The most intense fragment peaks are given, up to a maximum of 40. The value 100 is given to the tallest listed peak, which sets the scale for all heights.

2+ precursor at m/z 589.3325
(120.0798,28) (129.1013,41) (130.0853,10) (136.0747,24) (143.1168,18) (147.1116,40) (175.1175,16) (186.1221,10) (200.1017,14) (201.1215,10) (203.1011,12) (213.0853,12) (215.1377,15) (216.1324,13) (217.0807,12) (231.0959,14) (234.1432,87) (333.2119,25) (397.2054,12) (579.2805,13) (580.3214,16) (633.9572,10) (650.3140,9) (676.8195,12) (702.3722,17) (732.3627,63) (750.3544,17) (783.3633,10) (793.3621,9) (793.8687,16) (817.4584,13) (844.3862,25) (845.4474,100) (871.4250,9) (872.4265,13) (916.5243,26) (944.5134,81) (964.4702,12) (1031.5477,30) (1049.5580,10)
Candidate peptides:
1. [Carbamidomethyl]-REELFIVSK - 0.45
2. RE[Carbamidomethyl]ELFIVSK - 0.10
3. REE[Carbamidomethyl]LFIVSK - 0.10
4. anything else - 0.35
These differ only in where the modification sits.
Observed mass: 1176.650 Da
Fragment matches under the best match:
(120.0798,28)[imm(F)] (129.1013,41)[y1-H2O] (130.0853,10)[y1-NH3] (136.0747,24)[none] (143.1168,18)[none] (147.1116,40)[y1] (175.1175,16)[none] (186.1221,10)[none] (200.1017,14)[none] (201.1215,10)[none] (203.1011,12)[none] (213.0853,12)[none] (215.1377,15)[y4-NH3++] (216.1324,13)[y2-H2O] (217.0807,12)[none] (231.0959,14)[none] (234.1432,87)[y2] (333.2119,25)[y3] (397.2054,12)[none] (579.2805,13)[none] (580.3214,16)[prec-H2O++] (633.9572,10)[none] (650.3140,9)[none] (676.8195,12)[none] (702.3722,17)[none] (732.3627,63)[b5] (750.3544,17)[none] (783.3633,10)[none] (793.3621,9)[none] (793.8687,16)[none] (817.4584,13)[none] (844.3862,25)[none] (845.4474,100)[b6] (871.4250,9)[none] (872.4265,13)[none] (916.5243,26)[a7] (944.5134,81)[b7] (964.4702,12)[none] (1031.5477,30)[b8] (1049.5580,10)[none]

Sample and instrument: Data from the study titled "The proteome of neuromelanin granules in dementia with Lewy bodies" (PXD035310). In terms of species, the sample is from Homo sapiens. Exploratory study of the proteome of neuromelanin granules and the surrounding substantia nigra tissue, isolated by laser microdissection from post-mortem brains of dementia with Lewy bodies cases and healthy controls. Global label-free data-dependent proteomics was validated by targeted parallel reaction monitoring. Proteolytic enzyme: trypsin. Mass spectrometer Orbitrap Fusion Lumos, fragmentation HCD.